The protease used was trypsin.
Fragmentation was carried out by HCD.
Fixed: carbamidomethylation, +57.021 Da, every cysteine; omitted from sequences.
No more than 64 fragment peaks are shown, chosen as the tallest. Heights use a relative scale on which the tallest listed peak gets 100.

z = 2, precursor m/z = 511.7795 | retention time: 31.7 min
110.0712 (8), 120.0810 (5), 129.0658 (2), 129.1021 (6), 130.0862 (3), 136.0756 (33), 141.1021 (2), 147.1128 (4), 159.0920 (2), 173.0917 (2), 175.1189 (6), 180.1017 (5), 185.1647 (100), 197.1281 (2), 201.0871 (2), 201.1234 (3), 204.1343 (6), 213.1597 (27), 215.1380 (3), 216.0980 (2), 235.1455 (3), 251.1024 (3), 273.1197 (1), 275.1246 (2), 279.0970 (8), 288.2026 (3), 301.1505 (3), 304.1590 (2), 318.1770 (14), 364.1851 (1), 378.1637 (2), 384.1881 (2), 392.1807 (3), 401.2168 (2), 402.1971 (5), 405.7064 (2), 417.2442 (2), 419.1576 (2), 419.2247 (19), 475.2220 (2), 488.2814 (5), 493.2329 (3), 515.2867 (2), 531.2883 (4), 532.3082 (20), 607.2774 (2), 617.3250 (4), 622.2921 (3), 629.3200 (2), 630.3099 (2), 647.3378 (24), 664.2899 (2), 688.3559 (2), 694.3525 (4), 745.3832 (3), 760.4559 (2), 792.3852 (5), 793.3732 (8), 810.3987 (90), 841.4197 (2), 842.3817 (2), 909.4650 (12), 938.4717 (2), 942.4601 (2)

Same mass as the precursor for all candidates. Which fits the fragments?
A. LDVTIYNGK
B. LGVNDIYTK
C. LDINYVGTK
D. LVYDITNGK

The answer is D, LVYDITNGK. In terms of matched b and y ions, the counts are 4 for A, 2 for B, 2 for C and 10 for D.

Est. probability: 99%
Assigned peaks:
y1-H2O	129.1021
y1-NH3	130.0862
imm Y	136.0756
y1	147.1128
a2	185.1647
IT-H2O internal	197.1281
y2	204.1343
b2	213.1597
IT internal	215.1380
TN internal	216.0980
YD-CO internal	251.1024
TNG internal	273.1197
YD internal	279.0970
y3-NH3	301.1505
y3	318.1770
VYD internal	378.1637
YDI internal	392.1807
y4-H2O	401.2168
y4-NH3	402.1971
y7++	405.7064
y4	419.2247
YDIT internal	493.2329
y5-NH3	515.2867
y5	532.3082
y6-H2O	629.3200
y6-NH3	630.3099
y6	647.3378
y7-H2O	792.3852
y7-NH3	793.3732
y7	810.3987
y8	909.4650